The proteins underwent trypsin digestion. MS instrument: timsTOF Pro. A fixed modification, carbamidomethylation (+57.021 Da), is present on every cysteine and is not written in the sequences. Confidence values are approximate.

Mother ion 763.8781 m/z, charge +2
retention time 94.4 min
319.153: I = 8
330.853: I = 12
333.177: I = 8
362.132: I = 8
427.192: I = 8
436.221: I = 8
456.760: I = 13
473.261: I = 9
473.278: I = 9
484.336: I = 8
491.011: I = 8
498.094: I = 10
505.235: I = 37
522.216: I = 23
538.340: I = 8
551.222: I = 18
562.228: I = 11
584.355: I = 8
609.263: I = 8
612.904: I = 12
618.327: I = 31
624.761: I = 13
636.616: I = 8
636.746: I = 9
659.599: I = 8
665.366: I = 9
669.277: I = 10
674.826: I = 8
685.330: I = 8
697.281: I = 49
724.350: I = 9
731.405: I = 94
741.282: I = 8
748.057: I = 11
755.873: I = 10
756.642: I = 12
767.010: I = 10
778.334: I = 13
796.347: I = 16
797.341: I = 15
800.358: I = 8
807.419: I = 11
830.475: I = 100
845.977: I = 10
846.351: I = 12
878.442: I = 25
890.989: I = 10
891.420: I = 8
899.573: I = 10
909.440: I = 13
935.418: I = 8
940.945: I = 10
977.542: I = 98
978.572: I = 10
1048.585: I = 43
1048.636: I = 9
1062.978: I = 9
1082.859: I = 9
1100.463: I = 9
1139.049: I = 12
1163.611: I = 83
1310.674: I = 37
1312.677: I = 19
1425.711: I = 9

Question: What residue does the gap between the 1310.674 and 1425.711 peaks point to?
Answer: Subtraction gives 115.037, which matches the residue mass of aspartate (D) (115.027).

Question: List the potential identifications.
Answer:
1) TDFDAFVLIWDGK (99%)

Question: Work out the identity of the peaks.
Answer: 830.475 [y7], 977.542 [y8], 731.405 [y6], 1163.611 [y10], 697.281 [b6], 1048.585 [y9], 505.235 [y4], 1310.674 [y11], 618.327 [y5], 796.347 [b7], 778.334 [b7-H2O], 909.440 [b8], 1425.711 [y12], 891.420 [b8-H2O]

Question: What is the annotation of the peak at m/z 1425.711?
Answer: m/z 1425.711 is due to y12, that is, the last 12 residues (DFDAFVLIWDGK), charge 1+.

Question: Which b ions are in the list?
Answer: b6, b7 and b8.

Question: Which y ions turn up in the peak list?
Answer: y4, y5, y6, y7, y8, y9, y10, y11 and y12.